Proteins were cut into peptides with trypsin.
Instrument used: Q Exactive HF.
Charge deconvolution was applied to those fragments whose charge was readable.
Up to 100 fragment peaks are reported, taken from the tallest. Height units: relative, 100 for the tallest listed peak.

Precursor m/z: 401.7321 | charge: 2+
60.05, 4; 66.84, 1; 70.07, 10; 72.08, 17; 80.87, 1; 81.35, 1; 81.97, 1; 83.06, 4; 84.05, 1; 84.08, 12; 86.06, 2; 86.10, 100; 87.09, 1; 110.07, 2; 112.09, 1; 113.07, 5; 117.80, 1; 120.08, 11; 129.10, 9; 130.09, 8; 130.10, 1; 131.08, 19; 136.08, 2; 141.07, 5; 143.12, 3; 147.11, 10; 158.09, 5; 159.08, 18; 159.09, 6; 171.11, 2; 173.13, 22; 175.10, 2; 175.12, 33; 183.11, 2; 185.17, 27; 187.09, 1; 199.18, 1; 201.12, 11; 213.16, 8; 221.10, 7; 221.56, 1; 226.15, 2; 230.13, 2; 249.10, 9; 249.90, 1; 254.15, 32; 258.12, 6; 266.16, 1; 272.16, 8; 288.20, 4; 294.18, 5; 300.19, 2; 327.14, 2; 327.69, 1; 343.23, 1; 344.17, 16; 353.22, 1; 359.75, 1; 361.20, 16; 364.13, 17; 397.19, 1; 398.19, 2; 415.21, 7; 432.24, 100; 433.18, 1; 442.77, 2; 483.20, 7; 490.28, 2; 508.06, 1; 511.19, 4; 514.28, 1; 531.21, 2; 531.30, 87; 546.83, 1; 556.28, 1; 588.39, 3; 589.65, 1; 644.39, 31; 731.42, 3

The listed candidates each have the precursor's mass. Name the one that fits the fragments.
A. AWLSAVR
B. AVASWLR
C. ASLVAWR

ASLVAWR, listed as C. Matched b and y ions stand at 3 for A, 4 for B and 9 for C.

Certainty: 0.99
Peak annotations: {"60.05": "immonium S", "72.08": "immonium V", "86.10": "immonium L/I", "112.09": "immonium R-NH3", "131.08": "a2", "141.07": "b2-H2O", "143.12": "internal-VA-CO", "158.09": "y1-NH3", "159.08": "b2", "159.09": "immonium W", "171.11": "internal-VA", "173.13": "internal-SL-CO", "175.12": "y1", "183.11": "internal-SL-H2O", "185.17": "internal-LV-CO", "201.12": "internal-SL", "213.16": "internal-LV", "230.13": "internal-AW-CO", "254.15": "b3-H2O", "258.12": "internal-AW", "266.16": "y4^2+", "272.16": "b3", "300.19": "internal-SLV", "344.17": "y2-NH3", "353.22": "b4-H2O", "361.20": "y2", "415.21": "y3-NH3", "432.24": "y3", "514.28": "y4-NH3", "531.30": "y4", "644.39": "y5", "731.42": "y6"}